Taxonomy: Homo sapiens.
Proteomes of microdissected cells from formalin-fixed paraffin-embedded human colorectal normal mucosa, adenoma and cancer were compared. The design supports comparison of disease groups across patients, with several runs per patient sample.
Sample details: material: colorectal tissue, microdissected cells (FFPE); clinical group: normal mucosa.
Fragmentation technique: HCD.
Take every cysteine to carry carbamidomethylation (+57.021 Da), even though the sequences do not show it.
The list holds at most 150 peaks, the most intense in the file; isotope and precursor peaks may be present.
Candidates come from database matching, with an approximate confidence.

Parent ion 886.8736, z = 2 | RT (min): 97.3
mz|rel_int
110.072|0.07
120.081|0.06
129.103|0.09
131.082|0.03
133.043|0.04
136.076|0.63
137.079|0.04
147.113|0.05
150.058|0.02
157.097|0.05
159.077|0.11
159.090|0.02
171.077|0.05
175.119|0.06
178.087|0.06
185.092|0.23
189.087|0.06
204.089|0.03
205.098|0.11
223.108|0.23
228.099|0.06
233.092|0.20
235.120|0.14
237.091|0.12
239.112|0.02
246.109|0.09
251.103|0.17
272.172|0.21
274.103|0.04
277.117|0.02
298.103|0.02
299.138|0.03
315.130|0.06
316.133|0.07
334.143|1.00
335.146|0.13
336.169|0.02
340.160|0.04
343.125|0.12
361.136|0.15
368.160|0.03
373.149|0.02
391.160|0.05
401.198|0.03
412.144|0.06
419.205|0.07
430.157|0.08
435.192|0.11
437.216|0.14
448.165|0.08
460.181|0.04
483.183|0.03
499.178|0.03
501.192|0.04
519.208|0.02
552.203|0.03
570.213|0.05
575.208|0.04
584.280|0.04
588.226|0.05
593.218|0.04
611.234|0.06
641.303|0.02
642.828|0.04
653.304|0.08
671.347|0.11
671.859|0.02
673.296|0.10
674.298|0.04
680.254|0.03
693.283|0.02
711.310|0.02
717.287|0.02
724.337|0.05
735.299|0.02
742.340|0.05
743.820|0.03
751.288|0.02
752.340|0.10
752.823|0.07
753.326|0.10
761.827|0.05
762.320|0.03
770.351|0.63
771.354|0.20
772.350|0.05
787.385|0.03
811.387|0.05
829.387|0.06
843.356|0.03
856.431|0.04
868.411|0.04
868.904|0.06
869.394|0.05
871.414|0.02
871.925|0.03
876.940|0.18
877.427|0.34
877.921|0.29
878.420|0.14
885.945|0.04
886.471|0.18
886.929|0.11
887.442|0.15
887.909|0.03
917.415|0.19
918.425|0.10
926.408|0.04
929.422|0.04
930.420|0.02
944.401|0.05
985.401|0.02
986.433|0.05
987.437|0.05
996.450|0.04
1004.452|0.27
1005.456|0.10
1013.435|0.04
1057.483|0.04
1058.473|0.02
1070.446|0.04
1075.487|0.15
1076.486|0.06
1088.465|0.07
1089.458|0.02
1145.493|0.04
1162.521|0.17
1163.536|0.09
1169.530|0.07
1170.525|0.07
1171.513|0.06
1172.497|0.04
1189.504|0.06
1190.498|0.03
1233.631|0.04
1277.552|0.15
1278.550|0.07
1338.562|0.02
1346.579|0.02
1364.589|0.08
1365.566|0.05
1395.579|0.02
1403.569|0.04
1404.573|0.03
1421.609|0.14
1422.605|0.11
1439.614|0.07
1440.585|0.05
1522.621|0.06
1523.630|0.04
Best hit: YSTGSDSASFPHTTPSM
Conf.: strong
Mods: none | Formula: C75H109N19O29S | Monoisotopic mass: 1771.7359 Da | Precursor mass error: -1.9 ppm | Bond coverage: 14 of 16 | Order taken from the database: Y1-S2, H12-T13
Labelled peaks: y1 +M (150.058); y2 +S (237.091); y3 +P (334.143); y4 +T (435.192); y6 +HT (673.296); y7 +P (770.351); y8 +F (917.415); y9 +S (1004.452); y10 +A (1075.487); y11 +S (1162.521); y12 +D (1277.552); y13 +S (1364.589); y14 +G (1421.609); y14^2 (711.310); y15^2 +T (761.827); b2 +YS (251.103); b6 (611.234); b13 (1338.562); b14 +T (1439.614); y3-H2O (316.133); y7-H2O (752.340); y9-H2O (986.433); y10-H2O (1057.483); y13-H2O (1346.579); y15-H2O^2 (752.823); b2-H2O (233.092); b4-H2O (391.160); b6-H2O (593.218); b7-H2O (680.254); b8-H2O (751.288); b10-H2O (985.401); a2 (223.108); int(TG-CO) (131.082); int(PS-CO) (157.097); int(TG) (159.077); int(ST-H2O) (171.077); int(PS) (185.092); int(ST) (189.087); int(STG-H2O) (228.099); int(PH) (235.120); int(HT) (239.112); int(STG) (246.109); int(DSA) (274.103); int(PHT) (336.169); int(HTT) (340.160); int(TGSD) (361.136); int(PHTT) (437.216); imm. H (110.072); imm. F (120.081); imm. Y (136.076); imm. Y isotope (137.079); y3 isotope (335.146); y6 isotope (674.298); y15-H2O^2 isotope (753.326); y7 isotope (771.354); y8 isotope (918.425); y9-H2O isotope (987.437); y9 isotope (1005.456); y10 isotope (1076.486); y12 isotope (1278.550); y14 isotope (1422.605)